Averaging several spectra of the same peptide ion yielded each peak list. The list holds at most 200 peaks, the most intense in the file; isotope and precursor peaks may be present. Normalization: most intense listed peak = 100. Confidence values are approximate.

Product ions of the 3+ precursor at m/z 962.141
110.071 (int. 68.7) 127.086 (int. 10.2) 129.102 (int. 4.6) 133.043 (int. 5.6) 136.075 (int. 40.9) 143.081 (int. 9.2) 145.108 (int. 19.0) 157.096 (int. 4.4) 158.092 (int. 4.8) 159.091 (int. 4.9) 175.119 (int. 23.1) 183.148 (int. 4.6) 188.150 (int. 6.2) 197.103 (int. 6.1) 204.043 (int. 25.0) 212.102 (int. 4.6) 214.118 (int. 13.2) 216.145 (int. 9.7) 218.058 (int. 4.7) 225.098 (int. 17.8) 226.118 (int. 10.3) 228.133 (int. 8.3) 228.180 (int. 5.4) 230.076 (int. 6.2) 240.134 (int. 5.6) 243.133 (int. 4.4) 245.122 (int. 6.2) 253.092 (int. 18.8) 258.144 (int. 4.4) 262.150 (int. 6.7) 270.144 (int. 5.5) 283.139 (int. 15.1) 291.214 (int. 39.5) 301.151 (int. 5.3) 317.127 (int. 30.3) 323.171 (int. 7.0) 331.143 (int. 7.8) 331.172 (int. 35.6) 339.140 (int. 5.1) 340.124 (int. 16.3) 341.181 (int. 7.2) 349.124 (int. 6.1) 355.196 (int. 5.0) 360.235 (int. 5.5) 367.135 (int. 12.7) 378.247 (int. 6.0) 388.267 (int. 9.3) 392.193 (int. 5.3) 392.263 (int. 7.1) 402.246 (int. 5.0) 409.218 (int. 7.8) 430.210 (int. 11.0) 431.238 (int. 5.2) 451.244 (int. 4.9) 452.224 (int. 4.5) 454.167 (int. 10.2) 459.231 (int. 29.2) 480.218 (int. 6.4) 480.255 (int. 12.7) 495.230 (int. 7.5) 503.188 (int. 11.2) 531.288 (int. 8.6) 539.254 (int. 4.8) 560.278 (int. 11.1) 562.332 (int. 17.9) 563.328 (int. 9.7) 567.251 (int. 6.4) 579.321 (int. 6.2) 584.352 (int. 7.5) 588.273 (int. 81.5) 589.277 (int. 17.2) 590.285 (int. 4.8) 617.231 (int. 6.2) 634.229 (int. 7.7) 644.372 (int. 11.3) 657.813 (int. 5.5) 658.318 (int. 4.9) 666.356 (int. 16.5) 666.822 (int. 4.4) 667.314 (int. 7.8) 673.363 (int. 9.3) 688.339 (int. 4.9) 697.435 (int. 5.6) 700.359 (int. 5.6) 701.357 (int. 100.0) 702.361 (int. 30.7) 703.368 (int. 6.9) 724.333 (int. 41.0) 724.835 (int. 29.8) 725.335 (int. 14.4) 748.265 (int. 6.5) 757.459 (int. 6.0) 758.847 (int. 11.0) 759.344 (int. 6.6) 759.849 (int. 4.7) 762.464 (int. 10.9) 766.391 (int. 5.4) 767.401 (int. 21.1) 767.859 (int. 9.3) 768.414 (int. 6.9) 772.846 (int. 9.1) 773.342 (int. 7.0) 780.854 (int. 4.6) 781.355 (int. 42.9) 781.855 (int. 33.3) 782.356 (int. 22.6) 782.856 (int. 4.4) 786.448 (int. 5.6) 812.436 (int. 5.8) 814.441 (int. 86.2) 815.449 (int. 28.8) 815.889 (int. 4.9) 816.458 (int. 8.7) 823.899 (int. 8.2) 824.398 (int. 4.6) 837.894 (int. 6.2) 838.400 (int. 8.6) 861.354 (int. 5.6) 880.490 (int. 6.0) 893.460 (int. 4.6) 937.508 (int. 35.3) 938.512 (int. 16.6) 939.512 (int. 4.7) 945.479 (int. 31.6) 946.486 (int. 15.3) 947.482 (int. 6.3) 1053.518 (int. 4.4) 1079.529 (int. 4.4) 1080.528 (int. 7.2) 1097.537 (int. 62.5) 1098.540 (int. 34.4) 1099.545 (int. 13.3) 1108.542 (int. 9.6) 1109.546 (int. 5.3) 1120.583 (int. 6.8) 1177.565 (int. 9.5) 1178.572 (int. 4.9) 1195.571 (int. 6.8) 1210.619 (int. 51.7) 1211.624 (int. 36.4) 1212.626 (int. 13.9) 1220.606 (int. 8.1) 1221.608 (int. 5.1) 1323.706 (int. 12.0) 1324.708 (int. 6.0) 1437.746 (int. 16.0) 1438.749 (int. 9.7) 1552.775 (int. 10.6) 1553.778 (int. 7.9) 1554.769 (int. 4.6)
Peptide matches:
- [iTRAQ4plex]-ADQELLMYSHDNIIC[Carbamidomethyl]GITSVAFSR 0.99
Formula: C122[13C]3H198N33[15N]O40S2
Monoisotopic mass: 2883.4017 Da
Cleavages seen: 23 of 23
Interpreted peaks: 701.36 b5; 814.44 b6; 588.27 b4; 110.07 immonium H; 1097.54 y10; 1210.62 y11; 781.36 b12²⁺; 724.33 b11²⁺; 136.08 immonium Y; 1211.62 y11 13C; 331.17 b2; 937.51 y9; 1098.54 y10 13C; 781.86 b12²⁺ 13C; 945.48 b7; 702.36 b5 13C; 724.84 b11²⁺ 13C; 459.23 b3; 815.45 b6 13C; 175.12 y1; 782.36 b12²⁺ 13C2; 767.40 y7; 145.11 tag ion; 253.09 internal HD; 225.10 internal SH; 589.28 b4 13C; 938.51 y9 13C; 666.36 y6; 340.12 internal SHD; 1437.75 y13; 946.49 b7 13C; 725.34 b11²⁺ 13C2; 1212.63 y11 13C2; 1099.55 y10 13C2; 367.14 internal HDN; 480.26 y4; 1323.71 y12; 503.19 internal YSHD; 560.28 a4; 1552.78 y14; 454.17 internal SHDN; 1438.75 y13 13C; 216.15 b1; 1108.54 b8; 1177.57 b9-H2O; 673.36 a5; 772.85 b12-NH3²⁺; 816.46 b6 13C2; 838.40 b13²⁺ 13C; 228.13 internal NI; 1553.78 y14 13C; 331.14 internal IC[Carbamidomethyl]G; 409.22 y3; 495.23 internal LMYS; 773.34 b12-NH3²⁺ 13C; 768.41 y7 13C; 703.37 b5 13C2; 1195.57 b9; 262.15 y2; 480.22 internal HDNI; 947.48 b7 13C2; 245.12 y2-NH3; 579.32 y5; 188.15 a1; 230.08 internal DN; 837.89 b13²⁺; 197.10 internal SH-CO; 880.49 y8; 1324.71 y12 13C; 786.45 a6; 133.04 immonium C(cam); 240.13 internal SVA-H2O; 657.81 b10-H2O²⁺; 392.19 y3-NH3; 1109.55 b8 13C; 431.24 a3; 1178.57 b9-H2O 13C; 658.32 b10-H2O²⁺ 13C; 590.29 b4 13C2; 158.09 y1-NH3; 939.51 y9 13C2; 218.06 internal C[Carbamidomethyl]G; 1554.77 y14 13C2; 666.82 b10²⁺; 258.14 internal SVA; 243.13 internal EL; 1079.53 y10-H2O; 782.86 b12²⁺ 13C3

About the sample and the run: The sample was sourced from Plasmodium falciparum. Peptides were fragmented with HCD.